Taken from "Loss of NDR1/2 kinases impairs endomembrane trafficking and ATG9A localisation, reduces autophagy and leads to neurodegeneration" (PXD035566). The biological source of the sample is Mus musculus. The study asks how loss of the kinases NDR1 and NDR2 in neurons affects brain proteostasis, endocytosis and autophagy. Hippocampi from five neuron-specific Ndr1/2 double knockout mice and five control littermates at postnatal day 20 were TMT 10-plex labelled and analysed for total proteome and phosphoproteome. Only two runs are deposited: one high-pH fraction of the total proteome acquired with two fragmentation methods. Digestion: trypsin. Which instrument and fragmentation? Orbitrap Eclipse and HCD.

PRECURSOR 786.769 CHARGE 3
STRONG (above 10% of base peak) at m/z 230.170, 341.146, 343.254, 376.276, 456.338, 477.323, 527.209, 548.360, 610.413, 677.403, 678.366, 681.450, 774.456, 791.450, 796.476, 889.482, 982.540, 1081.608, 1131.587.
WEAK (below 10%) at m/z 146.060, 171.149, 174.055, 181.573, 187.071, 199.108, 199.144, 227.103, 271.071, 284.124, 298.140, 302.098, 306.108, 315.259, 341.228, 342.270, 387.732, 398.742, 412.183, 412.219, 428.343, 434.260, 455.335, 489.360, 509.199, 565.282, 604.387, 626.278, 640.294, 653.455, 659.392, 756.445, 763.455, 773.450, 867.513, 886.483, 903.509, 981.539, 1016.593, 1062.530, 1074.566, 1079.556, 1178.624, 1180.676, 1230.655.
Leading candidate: [TMT6plex]-IIPGADADVVVW[Trp->Kynurenin]DPEATK[TMT6plex]
Estimated confidence: fairly confident, 90%
Formula: C101[13C]8H174N22[15N]2O33
Theoretical neutral mass: 2357.2884 Da
Protein: Dihydropyrimidinase-related protein 5 (Dpysl5, Q9EQF6)
Residues: 394-411
Taxon: Mus musculus
Order taken from the database: P3-G4
Peak assignments: 171.149: int VV-CO, 187.071: int AD, 199.108: int PE-CO, 199.144: int VV, 227.103: int PE, 230.170: intact tag, 298.140: int PEA, 302.098: int DAD, 306.108: int W[Trp->Kynurenin]D, 315.259: a1, 341.146: int PGAD, 343.254: b1, 376.276: y1, 387.732: y5²⁺, 412.183: int PGADA, 428.343: a2, 456.338: b2, 477.323: y2, 527.209: int PGADAD, 548.360: y3, 610.413: b4, 653.455: a5, 659.392: y4-H2O, 677.403: y4, 681.450: b5, 756.445: y5-H2O, 774.456: y5, 796.476: b6, 867.513: b7, 889.482: y6, 982.540: b8, 1062.530: y7-NH3, 1079.556: y7, 1081.608: b9, 1178.624: y8, 1180.676: b10